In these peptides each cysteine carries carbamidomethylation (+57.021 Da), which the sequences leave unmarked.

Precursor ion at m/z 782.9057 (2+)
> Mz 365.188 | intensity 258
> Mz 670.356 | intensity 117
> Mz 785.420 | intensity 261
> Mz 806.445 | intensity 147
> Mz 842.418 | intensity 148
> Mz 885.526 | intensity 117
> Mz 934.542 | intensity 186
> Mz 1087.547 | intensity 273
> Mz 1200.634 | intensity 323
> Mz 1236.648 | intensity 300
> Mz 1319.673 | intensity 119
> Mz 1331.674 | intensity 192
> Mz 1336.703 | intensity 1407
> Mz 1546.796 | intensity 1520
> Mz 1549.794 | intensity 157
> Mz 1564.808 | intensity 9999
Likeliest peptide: EVTWDKTQVIMSK (0.99)
Modified residues: none
Elemental formula: C69H113N17O22S
Monoisotopic mass: 1563.7967 Da
Error: +0.1 ppm
Backbone bonds with an ion: 6 of 12
Stretches of unproven order: E1-V2, T3-D5, T7-V9, S12-K13
Peak labels: 365.188: y_3; 806.445: y_7; 842.418: b_7-H2O; 934.542: y_8; 1087.547: b_9; 1200.634: b_10; 1319.673: y_11-NH3; 1331.674: b_11; 1336.703: y_11; 1564.808: p

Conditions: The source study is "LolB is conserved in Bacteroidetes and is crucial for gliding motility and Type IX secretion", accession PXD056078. Sample source (organism): Flavobacterium johnsoniae. Digest: trypsin. The spectra were recorded on timsTOF Pro.